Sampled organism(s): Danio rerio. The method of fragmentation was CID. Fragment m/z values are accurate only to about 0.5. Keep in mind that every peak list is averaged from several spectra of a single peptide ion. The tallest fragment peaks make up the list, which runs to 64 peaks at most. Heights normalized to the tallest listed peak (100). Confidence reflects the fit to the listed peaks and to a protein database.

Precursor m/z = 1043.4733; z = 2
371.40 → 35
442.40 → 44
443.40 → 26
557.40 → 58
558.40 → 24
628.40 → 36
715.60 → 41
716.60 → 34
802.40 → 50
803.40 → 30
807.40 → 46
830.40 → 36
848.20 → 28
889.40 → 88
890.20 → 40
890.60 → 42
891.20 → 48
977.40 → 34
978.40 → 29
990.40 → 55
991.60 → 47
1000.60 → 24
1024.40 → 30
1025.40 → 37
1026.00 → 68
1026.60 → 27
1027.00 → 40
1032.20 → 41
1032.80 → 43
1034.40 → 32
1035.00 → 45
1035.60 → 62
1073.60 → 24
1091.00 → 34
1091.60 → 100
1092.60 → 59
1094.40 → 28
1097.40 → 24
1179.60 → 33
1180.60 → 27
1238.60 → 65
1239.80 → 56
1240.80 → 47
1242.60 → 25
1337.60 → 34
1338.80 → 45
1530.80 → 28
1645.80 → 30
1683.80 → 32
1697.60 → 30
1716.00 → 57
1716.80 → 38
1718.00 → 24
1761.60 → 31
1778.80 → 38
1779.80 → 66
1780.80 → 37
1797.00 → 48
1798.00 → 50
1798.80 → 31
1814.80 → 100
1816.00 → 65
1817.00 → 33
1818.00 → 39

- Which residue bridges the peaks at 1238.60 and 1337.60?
  The separation is 99.00, consistent with valine (V) at residue mass 99.07.

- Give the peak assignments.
  371.40: y3
442.40: y4
557.40: y5
558.40: y5 13C
628.40: y6
715.60: y7
802.40: y8
803.40: y8 13C
830.40: b8-H2O
848.20: b8
889.40: y9
977.40: b9-H2O
990.40: y10
1034.40: precursor-H2O^2+
1073.60: y11-H2O
1091.60: y11
1092.60: y11 13C
1238.60: y12
1337.60: y13
1683.80: y16
1814.80: b18
1816.00: b18 13C

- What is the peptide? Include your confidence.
  ATDDAQM[+15.9949]VFTTSSSADAVPR
Reliability: 99%

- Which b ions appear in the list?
  b8 and b18.

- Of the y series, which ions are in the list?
  y3, y4, y5, y6, y7, y8, y9, y10, y11, y12, y13 and y16.

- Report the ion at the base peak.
  m/z 1814.80 is labelled b18, which refers to the first 18 residues (ATDDAQMVFTTSSSADAV), charge 1+.

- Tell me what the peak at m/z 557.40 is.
  Peak at m/z 557.40, assigned y5: the last 5 residues (DAVPR), charge 1+.